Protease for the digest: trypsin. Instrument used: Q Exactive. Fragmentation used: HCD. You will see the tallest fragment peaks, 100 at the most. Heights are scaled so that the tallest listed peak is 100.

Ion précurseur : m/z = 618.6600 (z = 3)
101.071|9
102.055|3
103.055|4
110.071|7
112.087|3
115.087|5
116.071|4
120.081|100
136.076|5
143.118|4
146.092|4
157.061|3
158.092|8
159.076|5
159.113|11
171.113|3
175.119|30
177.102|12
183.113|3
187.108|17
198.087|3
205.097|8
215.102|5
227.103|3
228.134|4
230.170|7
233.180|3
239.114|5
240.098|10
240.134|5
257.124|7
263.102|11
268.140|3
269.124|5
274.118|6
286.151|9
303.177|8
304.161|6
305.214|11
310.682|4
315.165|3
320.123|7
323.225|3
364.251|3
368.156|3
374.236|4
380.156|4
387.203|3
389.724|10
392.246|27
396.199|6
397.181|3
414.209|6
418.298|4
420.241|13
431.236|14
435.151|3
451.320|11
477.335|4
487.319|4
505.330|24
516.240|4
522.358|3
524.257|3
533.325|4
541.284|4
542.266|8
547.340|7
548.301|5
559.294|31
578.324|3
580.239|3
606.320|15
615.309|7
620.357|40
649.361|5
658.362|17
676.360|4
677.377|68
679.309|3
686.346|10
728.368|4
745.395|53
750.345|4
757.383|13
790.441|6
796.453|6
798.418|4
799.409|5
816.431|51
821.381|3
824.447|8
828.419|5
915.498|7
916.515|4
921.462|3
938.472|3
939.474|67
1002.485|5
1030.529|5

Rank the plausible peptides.
(tmtpro)-SLDGFDVASVQQQR [99%]

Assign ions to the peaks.
- Imm-Q, 101.07
- Imm-R-NH3, 112.09
- Imm-F, 120.08
- internal-VA-CO, 143.12
- y1-NH3, 158.09
- internal-AS, 159.08
- internal-SV-CO, 159.11
- internal-VA, 171.11
- y1, 175.12
- internal-GF-CO, 177.10
- internal-SV, 187.11
- internal-GF, 205.10
- internal-DV, 215.10
- internal-VQ, 228.13
- internal-QQ, 257.12
- internal-FD, 263.10
- y2-NH3, 286.15
- y2, 303.18
- tag ion, 305.21
- internal-SVQ, 315.17
- internal-DGF, 320.12
- a1, 364.25
- b1, 392.25
- y3-NH3, 414.21
- y3, 431.24
- internal-DGFD, 435.15
- a2, 477.34
- b2-H2O, 487.32
- b2, 505.33
- y4-H2O, 541.28
- y4-NH3, 542.27
- y4, 559.29
- b3, 620.36
- y5, 658.36
- b4, 677.38
- y6-NH3, 728.37
- y6, 745.40
- a5, 796.45
- y7-H2O, 798.42
- y7-NH3, 799.41
- y7, 816.43
- b5, 824.45
- y8, 915.50
- b6-H2O, 921.46
- b6, 939.47
- y9, 1030.53

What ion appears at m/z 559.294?
The identity of the m/z 559.294 peak is y4: the last 4 residues (QQQR), charge 1+.

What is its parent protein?
Perilipin-3 (PLIN3, O60664), residues 217 to 230.